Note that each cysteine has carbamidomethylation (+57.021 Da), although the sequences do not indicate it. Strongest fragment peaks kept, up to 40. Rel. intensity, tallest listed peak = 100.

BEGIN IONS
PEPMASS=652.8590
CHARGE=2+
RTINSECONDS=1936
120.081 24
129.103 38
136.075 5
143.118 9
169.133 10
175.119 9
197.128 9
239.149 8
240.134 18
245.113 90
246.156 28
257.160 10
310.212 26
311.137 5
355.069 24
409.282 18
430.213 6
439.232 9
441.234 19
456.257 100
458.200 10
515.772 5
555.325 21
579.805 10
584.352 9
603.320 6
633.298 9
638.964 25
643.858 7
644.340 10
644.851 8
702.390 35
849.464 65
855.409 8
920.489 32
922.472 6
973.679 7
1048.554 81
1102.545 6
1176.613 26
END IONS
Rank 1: KQQAFFVPPSR (confidence 99%)
PTMs: none
Error: -0.2 ppm
Protein match: NAD-capped RNA hydrolase NUDT12 (NUDT12, Q9BQG2)
Precursor neutral mass: 1303.703 Da
Residues whose order the peaks leave open: P8-S10
Fragment assignments:
F immonium: 120.081
internal VP-CO: 169.133
y1: 175.119
internal VP: 197.128
b2-H2O: 239.149
b2-NH3: 240.134
b2: 257.160
b4-NH3: 439.232
b4: 456.257
y9-H2O^2+: 515.772
y5: 555.325
y10-H2O^2+: 579.805
b5: 603.320
parent-H2O^2+: 643.858
parent-NH3^2+: 644.340
y6: 702.390
b7: 849.464
y8: 920.489
y9: 1048.554
y10: 1176.613

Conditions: The sample comes from Homo sapiens. Spectra were acquired by HCD fragmentation.